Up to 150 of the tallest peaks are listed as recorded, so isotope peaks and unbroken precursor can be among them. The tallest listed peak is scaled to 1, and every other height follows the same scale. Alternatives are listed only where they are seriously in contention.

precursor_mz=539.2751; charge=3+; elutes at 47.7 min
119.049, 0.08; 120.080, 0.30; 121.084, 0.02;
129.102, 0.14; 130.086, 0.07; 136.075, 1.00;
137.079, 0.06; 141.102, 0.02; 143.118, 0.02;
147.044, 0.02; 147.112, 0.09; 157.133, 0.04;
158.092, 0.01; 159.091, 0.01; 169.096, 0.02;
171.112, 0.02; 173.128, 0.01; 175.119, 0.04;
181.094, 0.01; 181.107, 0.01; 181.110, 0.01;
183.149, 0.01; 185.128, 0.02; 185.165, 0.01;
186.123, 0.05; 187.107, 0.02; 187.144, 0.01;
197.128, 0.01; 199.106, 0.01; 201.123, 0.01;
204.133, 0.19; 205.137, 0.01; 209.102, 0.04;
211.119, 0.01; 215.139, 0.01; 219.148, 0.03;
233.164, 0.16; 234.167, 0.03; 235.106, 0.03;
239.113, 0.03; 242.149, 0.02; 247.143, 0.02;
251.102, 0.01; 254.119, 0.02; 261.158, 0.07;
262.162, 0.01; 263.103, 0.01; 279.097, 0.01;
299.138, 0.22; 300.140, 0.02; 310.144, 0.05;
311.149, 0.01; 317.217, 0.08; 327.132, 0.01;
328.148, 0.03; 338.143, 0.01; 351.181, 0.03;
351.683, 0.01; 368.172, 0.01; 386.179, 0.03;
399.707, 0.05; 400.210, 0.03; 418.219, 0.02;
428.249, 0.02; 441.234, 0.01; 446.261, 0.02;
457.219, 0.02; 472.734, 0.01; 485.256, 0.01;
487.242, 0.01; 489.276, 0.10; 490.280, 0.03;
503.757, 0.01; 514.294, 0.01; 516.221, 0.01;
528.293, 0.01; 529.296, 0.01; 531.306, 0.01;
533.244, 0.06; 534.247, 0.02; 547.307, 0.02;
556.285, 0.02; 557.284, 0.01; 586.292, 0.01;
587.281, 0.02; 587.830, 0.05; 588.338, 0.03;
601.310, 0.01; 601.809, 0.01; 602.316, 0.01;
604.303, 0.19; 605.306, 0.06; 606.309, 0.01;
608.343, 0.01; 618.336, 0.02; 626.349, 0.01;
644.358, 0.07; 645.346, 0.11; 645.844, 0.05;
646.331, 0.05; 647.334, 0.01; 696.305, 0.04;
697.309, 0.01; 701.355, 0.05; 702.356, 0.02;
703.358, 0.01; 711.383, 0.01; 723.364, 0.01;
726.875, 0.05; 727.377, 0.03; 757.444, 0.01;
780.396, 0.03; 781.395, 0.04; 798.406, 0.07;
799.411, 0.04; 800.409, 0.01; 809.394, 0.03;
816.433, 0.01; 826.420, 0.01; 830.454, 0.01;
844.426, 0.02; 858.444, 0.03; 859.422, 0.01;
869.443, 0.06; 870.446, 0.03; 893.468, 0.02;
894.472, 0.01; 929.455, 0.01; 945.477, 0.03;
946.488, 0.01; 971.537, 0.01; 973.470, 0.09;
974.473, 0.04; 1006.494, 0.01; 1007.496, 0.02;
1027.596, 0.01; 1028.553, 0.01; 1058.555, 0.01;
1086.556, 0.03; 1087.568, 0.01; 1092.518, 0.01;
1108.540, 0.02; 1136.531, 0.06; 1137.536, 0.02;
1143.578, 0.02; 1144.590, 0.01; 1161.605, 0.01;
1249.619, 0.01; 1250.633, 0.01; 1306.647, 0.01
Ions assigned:
120.08  imm(F)
121.08  imm(F) M+1
129.10  y1-18
130.09  y1-17
136.08  imm(Y)
137.08  imm(Y) M+1
143.12  internal LG-28
147.11  y1
171.11  internal LG
186.12  y2-18
187.11  y2-17
199.11  internal PT
204.13  y2
205.14  y2 M+1
235.11  internal DF-28
251.10  internal YD-28
263.10  internal DF
279.10  internal YD
299.14  a2
300.14  a2 M+1
317.22  y3
327.13  b2
328.15  internal PTE
418.22  internal FNR
428.25  y4-18
441.23  internal IPTE
446.26  y4
514.29  y9^2+
533.24  internal DFNR
534.25  internal DFNR M+1
547.31  y5
587.83  y10^2+
626.35  y6-18
644.36  y6
645.35  y11^2+
645.84  y11^2+ M+1
726.88  y12^2+
727.38  y12^2+ M+1
757.44  y7
Proposed peptide: YYDFNRIPTELGK
Estimated confidence: 99%
Modifications: none
Protein: Large ribosomal subunit protein bL21c (rpl21, A0T0G3)
Observed mass: 1614.803 Da

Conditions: The sample was prepared from Phaeodactylum tricornutum. Recorded for this sample: material: cells. Proteins were subjected to digestion with trypsin. Measured on Q Exactive Plus.